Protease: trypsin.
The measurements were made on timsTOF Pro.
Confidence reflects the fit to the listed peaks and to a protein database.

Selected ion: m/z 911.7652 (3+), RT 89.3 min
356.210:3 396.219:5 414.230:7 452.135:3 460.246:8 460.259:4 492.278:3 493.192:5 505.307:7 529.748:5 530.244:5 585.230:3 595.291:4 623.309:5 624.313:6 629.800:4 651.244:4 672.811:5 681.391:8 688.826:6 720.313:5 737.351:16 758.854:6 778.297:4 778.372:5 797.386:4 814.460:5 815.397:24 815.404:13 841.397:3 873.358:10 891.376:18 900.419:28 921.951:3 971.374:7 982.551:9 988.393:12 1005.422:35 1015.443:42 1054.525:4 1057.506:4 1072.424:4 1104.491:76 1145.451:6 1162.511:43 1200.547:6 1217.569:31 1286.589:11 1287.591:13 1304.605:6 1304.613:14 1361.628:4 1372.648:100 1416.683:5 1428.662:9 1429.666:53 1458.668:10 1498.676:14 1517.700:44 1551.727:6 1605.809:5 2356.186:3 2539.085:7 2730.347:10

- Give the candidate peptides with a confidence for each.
  YAEENNGINVLSGPIFDYNYDGLR
Est. probability: 0.99
Other contenders: none close

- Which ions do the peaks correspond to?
    414.230 int NVLS
  460.246 y4
  493.192 b4
  623.309 y5
  737.351 y6
  758.854 y13++
  778.297 b7
  815.397 y14++
  873.358 b8-H2O
  891.376 b8
  900.419 y7
  921.951 y16++
  988.393 b9-NH3
  1005.422 b9
  1015.443 y8
  1104.491 b10
  1162.511 y9
  1200.547 b11-NH3
  1217.569 b11
  1286.589 b12-H2O
  1287.591 b12-NH3
  1304.613 b12
  1361.628 b13
  1372.648 y11
  1429.666 y12
  1458.668 b14
  1498.676 y13-H2O

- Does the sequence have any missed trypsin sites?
  None were missed.

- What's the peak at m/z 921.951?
  That peak, m/z 921.951, is y16++: the last 16 residues (NVLSGPIFDYNYDGLR), charge 2+.